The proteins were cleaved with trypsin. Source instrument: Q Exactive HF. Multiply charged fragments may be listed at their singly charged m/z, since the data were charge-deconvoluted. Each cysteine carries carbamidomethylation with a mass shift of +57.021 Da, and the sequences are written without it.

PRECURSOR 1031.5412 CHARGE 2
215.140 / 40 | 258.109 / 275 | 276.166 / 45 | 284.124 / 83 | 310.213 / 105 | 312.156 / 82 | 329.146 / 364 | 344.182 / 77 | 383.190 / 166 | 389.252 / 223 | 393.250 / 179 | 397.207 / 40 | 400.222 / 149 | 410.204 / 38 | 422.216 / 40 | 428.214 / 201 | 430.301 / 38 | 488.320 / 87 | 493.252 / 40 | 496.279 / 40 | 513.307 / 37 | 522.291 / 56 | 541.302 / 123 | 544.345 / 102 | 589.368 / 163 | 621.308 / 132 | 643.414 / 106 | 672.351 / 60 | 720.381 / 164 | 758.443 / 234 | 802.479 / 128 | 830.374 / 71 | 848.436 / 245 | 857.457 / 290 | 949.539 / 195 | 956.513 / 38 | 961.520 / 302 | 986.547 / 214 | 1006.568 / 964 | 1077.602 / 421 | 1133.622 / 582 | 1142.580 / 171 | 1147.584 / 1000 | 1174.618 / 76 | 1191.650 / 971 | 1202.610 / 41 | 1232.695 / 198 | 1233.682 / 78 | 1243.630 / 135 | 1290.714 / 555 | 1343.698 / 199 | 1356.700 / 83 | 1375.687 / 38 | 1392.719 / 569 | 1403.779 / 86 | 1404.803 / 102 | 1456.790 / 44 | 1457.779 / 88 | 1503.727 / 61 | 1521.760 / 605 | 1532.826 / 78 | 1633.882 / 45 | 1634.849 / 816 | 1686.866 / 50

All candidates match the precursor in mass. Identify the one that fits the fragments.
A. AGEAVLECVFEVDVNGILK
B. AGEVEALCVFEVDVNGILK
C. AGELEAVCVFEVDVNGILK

A, AGEAVLECVFEVDVNGILK. The matched b and y ions number 15 for A, 10 for B and 10 for C.

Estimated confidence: highly likely
Matched peaks: y4 = 430.30 | y5 = 544.35 | y6 = 643.41 | y7 = 758.44 | y9 = 986.55 | y10 = 1133.62 | y11 = 1232.70 | y12 = 1392.72 | y13 = 1521.76 | y14 = 1634.85 | b3 = 258.11 | b4 = 329.15 | b5 = 428.21 | b6 = 541.30 | b8 = 830.37 | y12-NH3 = 1375.69 | b5-H2O = 410.20 | a5 = 400.22 | a6 = 513.31